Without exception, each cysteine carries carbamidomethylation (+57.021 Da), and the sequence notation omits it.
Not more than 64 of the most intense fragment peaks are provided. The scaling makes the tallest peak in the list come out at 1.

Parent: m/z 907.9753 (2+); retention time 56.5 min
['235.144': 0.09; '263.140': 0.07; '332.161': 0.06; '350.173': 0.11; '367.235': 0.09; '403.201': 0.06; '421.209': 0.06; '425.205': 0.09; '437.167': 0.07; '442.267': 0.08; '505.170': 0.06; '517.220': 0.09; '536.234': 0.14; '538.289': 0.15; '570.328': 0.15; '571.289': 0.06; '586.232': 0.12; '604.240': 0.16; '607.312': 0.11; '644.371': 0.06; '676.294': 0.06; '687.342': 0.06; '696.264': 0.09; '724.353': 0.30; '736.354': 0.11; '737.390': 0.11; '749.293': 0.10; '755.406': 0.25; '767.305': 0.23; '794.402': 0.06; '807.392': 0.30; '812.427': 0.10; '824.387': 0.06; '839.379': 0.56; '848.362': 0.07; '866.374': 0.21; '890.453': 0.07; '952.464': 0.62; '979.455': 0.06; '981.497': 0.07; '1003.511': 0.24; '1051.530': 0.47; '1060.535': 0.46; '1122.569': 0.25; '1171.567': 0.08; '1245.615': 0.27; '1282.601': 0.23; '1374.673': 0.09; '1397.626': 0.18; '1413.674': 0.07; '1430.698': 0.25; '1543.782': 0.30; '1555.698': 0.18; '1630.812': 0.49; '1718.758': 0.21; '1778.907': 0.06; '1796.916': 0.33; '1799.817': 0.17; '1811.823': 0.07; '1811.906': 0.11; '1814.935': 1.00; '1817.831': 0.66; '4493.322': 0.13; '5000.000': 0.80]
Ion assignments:
ion	m/z
y(5)+	607.312
y(6)+	736.354
y(7)+	807.392
y(9)+	1003.511
y(10)+	1060.535
y(12)+	1245.615
y(13)++	687.342
y(14)+	1430.698
y(15)+	1543.782
y(16)+	1630.812
b(5)+	442.267
b(6)+	570.328
b(8)+	755.406
b(9)+	812.427
y(11)-NH3+	1171.567
y(14)-NH3+	1413.674
b(4)-H2O+	367.235
b(8)-H2O+	737.390
precursor+	1814.935
Best candidate: AISLGQGQGPVAEDMITK
Confidence in the match: firm
Formula: C77H131N21O27S
Theoretical neutral mass: 1813.9244 Da
Error: +6.4 ppm
Bond coverage: 10 of 17
Observed mass: 1813.936 Da

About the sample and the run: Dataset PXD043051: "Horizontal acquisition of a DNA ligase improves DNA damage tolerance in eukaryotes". The sample derives from Adineta vaga. Sample details: material: whole animal soluble protein extract. The peptides result from digestion with trypsin. Spectra from timsTOF Pro.